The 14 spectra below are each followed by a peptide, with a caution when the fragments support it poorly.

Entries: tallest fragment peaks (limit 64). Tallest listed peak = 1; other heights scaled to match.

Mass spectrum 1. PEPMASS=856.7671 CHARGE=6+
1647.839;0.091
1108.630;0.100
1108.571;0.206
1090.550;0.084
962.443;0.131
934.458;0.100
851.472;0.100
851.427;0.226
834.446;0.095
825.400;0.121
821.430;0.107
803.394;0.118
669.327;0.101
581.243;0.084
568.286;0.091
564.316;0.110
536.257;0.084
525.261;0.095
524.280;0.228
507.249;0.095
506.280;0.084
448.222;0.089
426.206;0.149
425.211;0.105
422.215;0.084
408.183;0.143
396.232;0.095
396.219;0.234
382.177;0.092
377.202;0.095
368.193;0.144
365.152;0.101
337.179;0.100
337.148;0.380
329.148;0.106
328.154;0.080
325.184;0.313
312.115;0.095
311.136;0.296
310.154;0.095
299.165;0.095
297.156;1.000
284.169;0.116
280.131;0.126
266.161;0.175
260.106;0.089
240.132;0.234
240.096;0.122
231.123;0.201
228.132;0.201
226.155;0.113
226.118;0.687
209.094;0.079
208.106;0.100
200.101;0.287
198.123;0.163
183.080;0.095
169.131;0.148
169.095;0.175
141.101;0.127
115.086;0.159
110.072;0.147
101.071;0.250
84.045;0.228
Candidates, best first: none found
Precursor neutral mass: 5134.559 Da

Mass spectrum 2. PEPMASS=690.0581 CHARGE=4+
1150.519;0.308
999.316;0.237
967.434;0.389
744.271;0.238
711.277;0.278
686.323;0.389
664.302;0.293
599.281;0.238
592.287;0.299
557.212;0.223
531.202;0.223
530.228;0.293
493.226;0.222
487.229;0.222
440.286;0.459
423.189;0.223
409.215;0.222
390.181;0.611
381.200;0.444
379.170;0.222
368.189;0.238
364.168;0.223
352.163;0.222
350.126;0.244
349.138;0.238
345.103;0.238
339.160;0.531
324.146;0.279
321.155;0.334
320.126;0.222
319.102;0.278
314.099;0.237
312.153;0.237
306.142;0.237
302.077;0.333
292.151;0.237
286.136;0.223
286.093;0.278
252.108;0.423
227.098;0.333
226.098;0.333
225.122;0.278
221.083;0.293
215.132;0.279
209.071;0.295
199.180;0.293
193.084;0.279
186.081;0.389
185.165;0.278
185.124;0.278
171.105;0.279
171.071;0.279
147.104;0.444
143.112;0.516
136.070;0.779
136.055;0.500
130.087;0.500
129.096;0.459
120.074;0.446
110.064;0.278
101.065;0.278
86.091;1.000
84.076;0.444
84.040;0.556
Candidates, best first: not identified
Precursor neutral mass: 2756.203 Da

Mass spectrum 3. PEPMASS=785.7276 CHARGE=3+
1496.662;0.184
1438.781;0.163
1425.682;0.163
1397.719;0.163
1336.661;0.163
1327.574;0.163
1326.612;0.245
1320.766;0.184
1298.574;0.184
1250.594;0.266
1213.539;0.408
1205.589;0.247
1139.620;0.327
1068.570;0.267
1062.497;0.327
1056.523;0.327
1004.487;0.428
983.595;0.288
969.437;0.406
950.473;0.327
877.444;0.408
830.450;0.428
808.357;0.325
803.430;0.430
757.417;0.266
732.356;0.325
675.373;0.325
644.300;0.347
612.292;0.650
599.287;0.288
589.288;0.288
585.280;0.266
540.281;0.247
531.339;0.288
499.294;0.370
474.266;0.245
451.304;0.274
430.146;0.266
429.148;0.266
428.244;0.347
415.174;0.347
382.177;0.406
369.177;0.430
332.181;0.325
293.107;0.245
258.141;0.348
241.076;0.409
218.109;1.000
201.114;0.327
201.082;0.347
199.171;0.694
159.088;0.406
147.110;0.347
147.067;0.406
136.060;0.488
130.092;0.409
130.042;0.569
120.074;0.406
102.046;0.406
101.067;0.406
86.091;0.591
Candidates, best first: {"FIVNRNGEIVGRY[Phospho]SPNTNPK": 0.10, "FIVNRNGEIVGRYSPNT[Phospho]NPK": 0.05, "VQLMGGVALHDGNIAEMKTGEGK": 0.05, "anything else": 0.80}
Precursor neutral mass: 2354.161 Da
Peaks accounted for, assuming the first:
ion	m/z
y1	147.110
b4	474.266
b18(2+)	1056.523
y10	1213.539
y12	1425.682

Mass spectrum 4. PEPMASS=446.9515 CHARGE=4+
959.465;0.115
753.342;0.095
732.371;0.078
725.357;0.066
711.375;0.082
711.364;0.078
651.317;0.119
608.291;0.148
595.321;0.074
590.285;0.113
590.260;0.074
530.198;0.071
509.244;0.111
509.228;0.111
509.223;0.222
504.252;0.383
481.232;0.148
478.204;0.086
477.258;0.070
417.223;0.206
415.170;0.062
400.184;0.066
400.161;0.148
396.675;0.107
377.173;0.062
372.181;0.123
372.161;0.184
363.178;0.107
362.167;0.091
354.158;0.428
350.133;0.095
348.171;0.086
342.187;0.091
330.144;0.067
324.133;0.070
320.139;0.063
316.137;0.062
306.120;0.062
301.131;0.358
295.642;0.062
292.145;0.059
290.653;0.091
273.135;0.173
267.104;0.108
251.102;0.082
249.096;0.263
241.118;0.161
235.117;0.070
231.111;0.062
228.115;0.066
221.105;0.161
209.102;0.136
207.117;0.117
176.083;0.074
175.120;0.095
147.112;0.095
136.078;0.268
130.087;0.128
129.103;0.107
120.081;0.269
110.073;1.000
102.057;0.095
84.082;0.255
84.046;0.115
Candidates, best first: {"EHANRYPHEFSGGQR": 0.80, "anything else": 0.20}
Precursor neutral mass: 1783.777 Da
Peaks accounted for:
ion	m/z
immonium H	110.073
immonium F	120.081
immonium Y	136.078
y1	175.120
b2-H2O	249.096
b2	267.104
b5-H2O(2+)	295.642
b3-H2O	320.139
y3-H2O	342.187
b6-H2O(2+)	377.173
y4	417.223
y5	504.252
b5-H2O	590.285
b5	608.291
y6	651.317
b6-H2O	753.342

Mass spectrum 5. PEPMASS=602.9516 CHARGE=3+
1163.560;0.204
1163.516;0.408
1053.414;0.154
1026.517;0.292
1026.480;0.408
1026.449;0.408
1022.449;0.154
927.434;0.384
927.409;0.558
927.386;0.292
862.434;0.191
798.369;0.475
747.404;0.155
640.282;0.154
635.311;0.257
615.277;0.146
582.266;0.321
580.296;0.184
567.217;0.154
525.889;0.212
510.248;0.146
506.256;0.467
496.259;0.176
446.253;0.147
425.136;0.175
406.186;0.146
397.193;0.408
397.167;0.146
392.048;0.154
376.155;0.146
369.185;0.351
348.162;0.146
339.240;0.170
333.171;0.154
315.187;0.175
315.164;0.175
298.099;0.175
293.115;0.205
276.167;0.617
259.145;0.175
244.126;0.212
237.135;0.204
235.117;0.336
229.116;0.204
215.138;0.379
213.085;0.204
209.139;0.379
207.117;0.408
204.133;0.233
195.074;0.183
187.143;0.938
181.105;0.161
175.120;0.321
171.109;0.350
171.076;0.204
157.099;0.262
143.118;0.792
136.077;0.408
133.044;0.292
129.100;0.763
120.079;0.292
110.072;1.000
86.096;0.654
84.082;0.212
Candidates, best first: {"GVAYC[Carbamidomethyl]PHC[Carbamidomethyl]DGPLFEGK": 0.55, "anything else": 0.45}
Precursor neutral mass: 1805.833 Da
Peaks accounted for:
ion	m/z
immonium L/I	86.096
immonium H	110.072
immonium F	120.079
immonium C(cam)	133.044
immonium Y	136.077
b2	157.099
y2	204.133
y3-H2O	315.164
y3	333.171
y7	747.404
y8	862.434
y9	1022.449

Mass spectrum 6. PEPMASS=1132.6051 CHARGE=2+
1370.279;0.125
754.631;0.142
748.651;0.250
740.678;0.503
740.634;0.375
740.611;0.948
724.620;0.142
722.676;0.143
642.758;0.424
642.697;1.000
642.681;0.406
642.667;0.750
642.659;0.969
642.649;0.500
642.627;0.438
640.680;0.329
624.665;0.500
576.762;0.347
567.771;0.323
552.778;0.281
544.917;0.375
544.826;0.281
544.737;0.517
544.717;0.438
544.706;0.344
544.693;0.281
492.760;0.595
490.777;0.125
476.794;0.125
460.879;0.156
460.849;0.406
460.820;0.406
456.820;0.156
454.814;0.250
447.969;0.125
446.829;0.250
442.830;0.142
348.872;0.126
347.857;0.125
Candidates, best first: no confident match
Precursor neutral mass: 2263.196 Da

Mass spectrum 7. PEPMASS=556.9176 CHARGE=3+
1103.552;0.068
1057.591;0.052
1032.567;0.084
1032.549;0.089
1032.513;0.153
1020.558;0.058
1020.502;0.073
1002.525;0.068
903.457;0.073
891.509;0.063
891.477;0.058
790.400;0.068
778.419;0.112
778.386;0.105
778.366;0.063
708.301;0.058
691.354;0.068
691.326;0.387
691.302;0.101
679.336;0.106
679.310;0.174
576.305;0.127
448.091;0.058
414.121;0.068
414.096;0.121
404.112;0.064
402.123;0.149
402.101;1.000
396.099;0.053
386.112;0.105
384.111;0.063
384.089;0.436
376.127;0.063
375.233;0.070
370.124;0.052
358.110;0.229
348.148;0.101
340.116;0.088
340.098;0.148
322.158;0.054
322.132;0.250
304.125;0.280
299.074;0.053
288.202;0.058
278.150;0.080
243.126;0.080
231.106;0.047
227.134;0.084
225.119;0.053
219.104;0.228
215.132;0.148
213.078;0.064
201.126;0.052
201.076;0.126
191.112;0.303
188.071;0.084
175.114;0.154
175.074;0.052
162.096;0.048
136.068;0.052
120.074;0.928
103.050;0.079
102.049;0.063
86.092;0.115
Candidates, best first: not identified
Precursor neutral mass: 1667.731 Da

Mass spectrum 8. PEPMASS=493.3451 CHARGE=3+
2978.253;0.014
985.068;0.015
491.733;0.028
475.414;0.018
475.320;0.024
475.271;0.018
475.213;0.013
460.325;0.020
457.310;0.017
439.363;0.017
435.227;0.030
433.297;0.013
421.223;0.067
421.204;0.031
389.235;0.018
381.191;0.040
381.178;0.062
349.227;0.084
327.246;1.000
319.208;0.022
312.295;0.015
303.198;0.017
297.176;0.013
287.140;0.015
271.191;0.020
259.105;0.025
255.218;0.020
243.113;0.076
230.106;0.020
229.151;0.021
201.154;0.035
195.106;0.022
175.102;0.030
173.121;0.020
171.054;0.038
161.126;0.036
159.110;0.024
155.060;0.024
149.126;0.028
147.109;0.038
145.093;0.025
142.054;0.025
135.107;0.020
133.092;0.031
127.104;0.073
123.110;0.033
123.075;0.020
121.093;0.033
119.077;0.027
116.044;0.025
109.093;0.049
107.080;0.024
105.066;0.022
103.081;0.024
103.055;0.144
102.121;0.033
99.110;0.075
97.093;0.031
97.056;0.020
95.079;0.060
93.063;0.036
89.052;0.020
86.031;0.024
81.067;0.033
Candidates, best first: unidentified
Precursor neutral mass: 1477.013 Da

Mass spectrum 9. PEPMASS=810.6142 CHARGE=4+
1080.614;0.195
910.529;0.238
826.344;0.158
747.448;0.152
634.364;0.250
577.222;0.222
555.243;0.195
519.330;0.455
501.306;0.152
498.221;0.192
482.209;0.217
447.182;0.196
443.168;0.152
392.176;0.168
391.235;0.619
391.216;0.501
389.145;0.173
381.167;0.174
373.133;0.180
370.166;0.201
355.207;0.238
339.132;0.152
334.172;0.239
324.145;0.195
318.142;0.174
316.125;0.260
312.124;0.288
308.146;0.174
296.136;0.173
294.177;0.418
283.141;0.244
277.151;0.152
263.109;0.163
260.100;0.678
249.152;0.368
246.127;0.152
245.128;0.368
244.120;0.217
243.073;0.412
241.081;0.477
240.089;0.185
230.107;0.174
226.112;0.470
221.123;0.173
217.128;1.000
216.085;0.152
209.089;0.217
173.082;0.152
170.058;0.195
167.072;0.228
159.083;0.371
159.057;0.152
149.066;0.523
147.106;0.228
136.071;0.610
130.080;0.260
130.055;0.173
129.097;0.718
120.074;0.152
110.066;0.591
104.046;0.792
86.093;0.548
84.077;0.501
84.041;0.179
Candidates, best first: {"MQEAS[Phospho]NGKDTM[Oxidation]TGHWEIM[Oxidation]GLYIDKPFK": 0.30, "MQEASNGKDT[Phospho]M[Oxidation]TGHWEIM[Oxidation]GLYIDKPFK": 0.25, "MQEASNGKDTM[Oxidation]T[Phospho]GHWEIM[Oxidation]GLYIDKPFK": 0.20, "M[Oxidation]QEAS[Phospho]NGKDTMTGHWEIM[Oxidation]GLYIDKPFK": 0.05, "anything else": 0.20}
Too few site-determining ions to place the modification firmly.
Protein's organism: Bacillus subtilis
Precursor neutral mass: 3238.428 Da
Peaks accounted for, assuming the first:
ion	m/z
y2-NH3	277.151
y2	294.177
b3	389.145
y3	391.235
b4-NH3	443.168
y4	519.330
y5	634.364
y6	747.448
y9	1080.614

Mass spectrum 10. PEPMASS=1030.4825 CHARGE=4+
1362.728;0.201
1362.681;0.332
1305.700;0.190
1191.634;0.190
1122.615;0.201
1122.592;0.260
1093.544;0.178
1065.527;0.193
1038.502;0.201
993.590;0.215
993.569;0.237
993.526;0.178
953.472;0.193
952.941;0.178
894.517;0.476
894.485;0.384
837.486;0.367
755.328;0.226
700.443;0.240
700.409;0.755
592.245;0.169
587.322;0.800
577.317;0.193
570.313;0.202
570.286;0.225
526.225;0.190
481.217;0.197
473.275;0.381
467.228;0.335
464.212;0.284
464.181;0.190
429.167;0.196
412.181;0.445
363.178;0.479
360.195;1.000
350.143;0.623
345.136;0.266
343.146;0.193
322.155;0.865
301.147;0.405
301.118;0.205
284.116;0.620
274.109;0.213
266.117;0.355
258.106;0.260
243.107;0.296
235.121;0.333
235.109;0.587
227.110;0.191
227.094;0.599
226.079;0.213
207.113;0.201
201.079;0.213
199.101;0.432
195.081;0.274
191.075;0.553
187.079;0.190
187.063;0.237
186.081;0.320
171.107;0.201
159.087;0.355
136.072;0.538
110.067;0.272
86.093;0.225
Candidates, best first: {"YWNQYPHQTLTASGEAVGLPEGQMGNS[Phospho]EVGHLNIGAGR": 0.55, "YWNQYPHQT[Phospho]LTASGEAVGLPEGQMGNSEVGHLNIGAGR": 0.20, "YWNQYPHQTLT[Phospho]ASGEAVGLPEGQMGNSEVGHLNIGAGR": 0.05, "YWNQYPHQTLTAS[Phospho]GEAVGLPEGQMGNSEVGHLNIGAGR": 0.05, "anything else": 0.15}
Too few site-determining ions to place the modification firmly.
Protein's organism: Bacillus subtilis
Precursor neutral mass: 4117.901 Da
Peaks accounted for, assuming the first:
ion	m/z
immonium L/I	86.093
int GEA	258.106
a2	322.155
int ASGE	345.136
b2	350.143
y4	360.195
int PHQ	363.178
int PEGQ	412.181
b3	464.181
y5	473.275
y6-NH3	570.286
y6	587.322
b4	592.245
y7	700.409
b5	755.328
y9	894.485
y19-H3PO4(2+)	952.941
y10	993.569
y11	1122.592
y12-H3PO4	1191.634
y14-H3PO4	1362.681

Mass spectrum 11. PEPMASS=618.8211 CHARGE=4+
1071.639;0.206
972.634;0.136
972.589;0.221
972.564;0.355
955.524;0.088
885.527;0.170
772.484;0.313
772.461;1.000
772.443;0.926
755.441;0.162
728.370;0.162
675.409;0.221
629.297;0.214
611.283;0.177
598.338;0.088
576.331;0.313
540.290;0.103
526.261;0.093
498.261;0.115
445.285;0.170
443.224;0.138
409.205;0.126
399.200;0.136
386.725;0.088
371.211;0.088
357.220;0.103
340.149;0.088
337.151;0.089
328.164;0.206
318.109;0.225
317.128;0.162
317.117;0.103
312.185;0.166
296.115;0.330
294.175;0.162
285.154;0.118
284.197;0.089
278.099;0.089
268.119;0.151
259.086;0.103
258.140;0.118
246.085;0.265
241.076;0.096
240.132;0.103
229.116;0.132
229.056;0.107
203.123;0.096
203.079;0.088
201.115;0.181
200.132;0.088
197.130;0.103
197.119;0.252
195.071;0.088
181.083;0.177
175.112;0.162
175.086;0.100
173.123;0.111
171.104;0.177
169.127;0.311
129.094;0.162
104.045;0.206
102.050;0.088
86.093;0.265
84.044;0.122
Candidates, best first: {"MADPTIVEEVMNAVSIPVMAKAR": 0.90}
Calculated mass: 2471.2586 Da
Precursor mass error: -1.3 ppm
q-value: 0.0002
Protein's organism: Bacillus subtilis
Precursor neutral mass: 2471.255 Da
Peaks accounted for:
ion	m/z
immonium E-H2O	84.044
int NAV	285.154
int MNA	317.128
b3	318.109
y3-NH3	357.220
y7(2+)	386.725
y4	445.285
y5	576.331
int PVMAKA	598.338
b6-H2O	611.283
b6	629.297
y6	675.409
b7	728.370
y7	772.443
y8	885.527
y9-NH3	955.524
y9	972.564
y10	1071.639

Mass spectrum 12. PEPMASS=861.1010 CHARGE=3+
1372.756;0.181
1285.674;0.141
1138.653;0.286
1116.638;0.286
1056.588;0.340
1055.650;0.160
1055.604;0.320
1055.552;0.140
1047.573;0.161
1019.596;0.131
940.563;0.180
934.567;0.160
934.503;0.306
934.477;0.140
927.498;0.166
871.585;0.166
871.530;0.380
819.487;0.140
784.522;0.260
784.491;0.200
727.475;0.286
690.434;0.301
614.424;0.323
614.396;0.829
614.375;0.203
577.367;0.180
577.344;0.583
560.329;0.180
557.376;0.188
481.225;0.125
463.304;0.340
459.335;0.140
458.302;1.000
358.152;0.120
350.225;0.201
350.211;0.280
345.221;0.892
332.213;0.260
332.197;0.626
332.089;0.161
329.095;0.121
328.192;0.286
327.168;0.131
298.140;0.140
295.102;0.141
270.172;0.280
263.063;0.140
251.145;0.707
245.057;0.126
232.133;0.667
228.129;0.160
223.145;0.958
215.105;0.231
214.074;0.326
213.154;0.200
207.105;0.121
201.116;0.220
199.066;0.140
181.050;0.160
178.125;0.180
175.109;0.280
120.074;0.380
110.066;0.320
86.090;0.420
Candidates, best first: {"HIVLNLEDLSFM[Oxidation]DS[Phospho]SGLGVILGR": 0.75, "HIVLNLEDLS[Phospho]FM[Oxidation]DSSGLGVILGR": 0.20}
Too few site-determining ions to place the modification firmly.
Protein's organism: Bacillus subtilis
Precursor neutral mass: 2580.281 Da
Peaks accounted for, assuming the first:
ion	m/z
b4-H2O(2+)	223.145
b2	251.145
y3-NH3	328.192
b3-H2O	332.213
y3	345.221
b3	350.225
y4	458.302
b4	463.304
y5	557.376
b5-NH3	560.329
b5	577.344
y6	614.396
b6	690.434
y7	727.475
y8	784.491
b7	819.487
y9	871.530
b8	934.503
y10-H3PO4	940.563
b9	1047.573
y11-H3PO4	1055.604

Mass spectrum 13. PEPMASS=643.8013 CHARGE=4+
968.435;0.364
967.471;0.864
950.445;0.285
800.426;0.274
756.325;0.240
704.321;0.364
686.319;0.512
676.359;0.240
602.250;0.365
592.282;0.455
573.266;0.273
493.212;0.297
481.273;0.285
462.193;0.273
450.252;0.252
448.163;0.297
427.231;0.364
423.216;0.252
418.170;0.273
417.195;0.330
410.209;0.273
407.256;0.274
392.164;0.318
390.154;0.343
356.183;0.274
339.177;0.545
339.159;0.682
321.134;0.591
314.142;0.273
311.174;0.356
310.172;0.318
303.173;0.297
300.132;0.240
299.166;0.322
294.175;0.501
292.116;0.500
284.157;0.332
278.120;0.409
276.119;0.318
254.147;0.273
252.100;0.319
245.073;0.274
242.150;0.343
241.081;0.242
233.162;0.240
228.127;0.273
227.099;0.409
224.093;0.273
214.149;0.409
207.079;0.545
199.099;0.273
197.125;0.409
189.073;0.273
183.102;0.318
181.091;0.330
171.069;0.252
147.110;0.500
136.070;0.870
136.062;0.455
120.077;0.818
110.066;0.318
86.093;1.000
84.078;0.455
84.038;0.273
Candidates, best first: {"QLNAYGGIVVTASHNPPEY[Phospho]NGYK": 0.55, "anything else": 0.45}
Precursor neutral mass: 2571.176 Da
Peaks accounted for:
ion	m/z
y1	147.110
b2	242.150
y2	310.172
b4-NH3	410.209
b4	427.231
b5-NH3	573.266
b7-H2O	686.319

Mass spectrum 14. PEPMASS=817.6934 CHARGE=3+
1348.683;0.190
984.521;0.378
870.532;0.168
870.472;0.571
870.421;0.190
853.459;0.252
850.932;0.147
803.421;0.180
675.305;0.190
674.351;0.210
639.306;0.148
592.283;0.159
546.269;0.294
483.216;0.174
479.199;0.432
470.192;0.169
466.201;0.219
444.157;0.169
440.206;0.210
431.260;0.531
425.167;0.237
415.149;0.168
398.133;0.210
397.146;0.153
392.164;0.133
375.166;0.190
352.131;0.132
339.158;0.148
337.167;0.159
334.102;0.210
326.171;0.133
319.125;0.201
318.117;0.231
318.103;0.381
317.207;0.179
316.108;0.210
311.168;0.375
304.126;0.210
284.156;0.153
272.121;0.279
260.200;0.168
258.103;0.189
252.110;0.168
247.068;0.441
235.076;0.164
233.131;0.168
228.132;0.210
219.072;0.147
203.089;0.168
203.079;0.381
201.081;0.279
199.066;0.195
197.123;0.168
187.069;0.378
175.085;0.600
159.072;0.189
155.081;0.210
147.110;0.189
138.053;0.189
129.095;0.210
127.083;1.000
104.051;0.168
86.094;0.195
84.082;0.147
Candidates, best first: {"AMDAEAGVM[Oxidation]IS[Phospho]ASHNPVQDNGIK": 0.85, "anything else": 0.15}
Calculated mass: 2450.0607 Da
Precursor mass error: -1.0 ppm
Protein's organism: Bacillus subtilis
Precursor neutral mass: 2450.058 Da
Peaks accounted for:
ion	m/z
immonium K-NH3	84.082
immonium L/I	86.094
immonium M	104.051
b2	203.089
y2	260.200
b3	318.117
y4	431.260
y6	674.351
y8-NH3	853.459
y8	870.472
y9	984.521
y13-H3PO4	1348.683

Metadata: The sample analysed here came from Bacillus subtilis. The sample: extract: phosphopeptide enrichment. Proteolysis was carried out with trypsin. The peptides were measured on TripleTOF 5600.